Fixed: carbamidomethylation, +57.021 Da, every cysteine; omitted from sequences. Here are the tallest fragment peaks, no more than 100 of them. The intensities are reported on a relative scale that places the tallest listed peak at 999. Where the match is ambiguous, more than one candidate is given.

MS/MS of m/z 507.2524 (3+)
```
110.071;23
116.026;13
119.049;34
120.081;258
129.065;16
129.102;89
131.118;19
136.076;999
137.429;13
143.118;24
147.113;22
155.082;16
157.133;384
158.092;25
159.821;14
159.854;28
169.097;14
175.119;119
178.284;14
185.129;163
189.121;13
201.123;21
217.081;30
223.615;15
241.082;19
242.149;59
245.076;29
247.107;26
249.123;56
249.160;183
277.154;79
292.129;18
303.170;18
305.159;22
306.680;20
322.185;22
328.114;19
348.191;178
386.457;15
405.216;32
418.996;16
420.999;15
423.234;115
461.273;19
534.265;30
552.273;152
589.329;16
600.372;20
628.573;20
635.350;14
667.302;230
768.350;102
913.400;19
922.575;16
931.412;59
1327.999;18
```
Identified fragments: 175.119: y1 | 322.185: y2 | 423.234: y3 | 552.273: y4 | 667.302: y5 | 768.350: y6 | 931.412: y7 | 185.129: b2 | 348.191: b3 | 461.273: b4 | 589.329: b5 | 158.092: y1-NH3 | 305.159: y2-NH3 | 534.265: y4-H2O | 913.400: y7-H2O | 157.133: a2 | 217.081: internal-TD | 242.149: internal-LQ | 245.076: internal-DE | 249.123: internal-TF | 249.160: internal-LY-CO | 277.154: internal-LY | 292.129: internal-QY | 120.081: F immonium | 136.076: Y immonium
Possible identities:
1. ALYLQYTDETFR: 99%
Molecular formula: C70H102N16O22
Calculated monoisotopic mass: 1518.7355 Da
Mass error: -0.1 ppm
Matched intensity: 84%
Protein: Ceruloplasmin (CP, P00450)
Residues: 70-81
Organism: Homo sapiens
Observed mass: 1518.735 Da

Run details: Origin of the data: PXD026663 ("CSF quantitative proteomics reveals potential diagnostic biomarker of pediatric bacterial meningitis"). This one is from Homo sapiens. Experimental condition: material: cerebrospinal fluid. The digest was prepared with trypsin. The instrument in this experiment was Q Exactive. Processing: isotope clusters collapsed and converted to charge 1; other peaks left as measured.